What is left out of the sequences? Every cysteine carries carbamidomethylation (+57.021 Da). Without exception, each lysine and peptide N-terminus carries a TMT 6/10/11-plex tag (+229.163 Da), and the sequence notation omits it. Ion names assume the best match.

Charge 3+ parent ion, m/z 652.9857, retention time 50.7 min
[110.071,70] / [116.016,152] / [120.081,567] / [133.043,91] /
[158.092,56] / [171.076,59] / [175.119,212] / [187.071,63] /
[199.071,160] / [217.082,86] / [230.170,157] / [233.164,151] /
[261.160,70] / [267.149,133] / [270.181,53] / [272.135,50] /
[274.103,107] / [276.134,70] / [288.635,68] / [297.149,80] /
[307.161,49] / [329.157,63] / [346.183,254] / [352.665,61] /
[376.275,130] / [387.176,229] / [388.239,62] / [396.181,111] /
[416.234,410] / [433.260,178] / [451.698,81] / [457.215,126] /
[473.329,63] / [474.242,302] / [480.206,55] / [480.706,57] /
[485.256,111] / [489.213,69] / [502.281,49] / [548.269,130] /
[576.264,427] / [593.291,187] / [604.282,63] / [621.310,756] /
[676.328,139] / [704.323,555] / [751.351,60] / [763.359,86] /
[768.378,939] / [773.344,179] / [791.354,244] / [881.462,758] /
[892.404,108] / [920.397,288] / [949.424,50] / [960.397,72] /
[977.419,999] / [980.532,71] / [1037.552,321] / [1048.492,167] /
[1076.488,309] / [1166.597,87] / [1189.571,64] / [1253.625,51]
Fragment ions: 175.119: y1 +R; 346.183: y3 +GN; 474.242: y4 +Q; 621.310: y5 +F; 768.378: y6 +F; 881.462: y7 +L; 980.532: y8 +V; 1037.552: y9 +G; 1166.597: y10 +E; 1253.625: y11 +S; 416.234: b2 +GE; 576.264: b3 +C; 704.323: b4 +Q; 791.354: b5 +S; 920.397: b6 +E; 977.419: b7 +G; 1076.488: b8 +V; 1189.571: b9 +L; 158.092: y1-NH3; 272.135: y2-NH3; 329.157: y3-NH3; 457.215: y4-NH3; 604.282: y5-NH3; 751.351: y6-NH3; 773.344: b5-H2O; 960.397: b7-NH3; 388.239: a2; 548.269: a3; 676.328: a4; 763.359: a5; 892.404: a6; 949.424: a7; 1048.492: a8; 187.071: int EG; 199.071: int SE-H2O; 217.082: int SE; 233.164: int LF-CO; 261.160: int LF; 270.181: int GVL; 274.103: int SEG; 276.134: int FQ; 120.081: imm(F); 133.043: imm(C(cam)); 230.170: cleaved tag
First choice: GECQSEGVLFFQGNR [99%]
Mods: only the fixed ones; Molecular formula: C81[13C]4H130N23[15N]O27S; Mass error: -0.5 ppm; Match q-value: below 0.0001; Neutral mass: 1955.935 Da; Stretches of unproven order: G1-E2, G13-N14

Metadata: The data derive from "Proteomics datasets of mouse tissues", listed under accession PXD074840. The biological material was derived from Mus musculus. The sample: strain: C57BL/6N; sex: male and female mixed in TMT set. The sample was digested using trypsin. Acquisition: HCD on Orbitrap Exploris 240.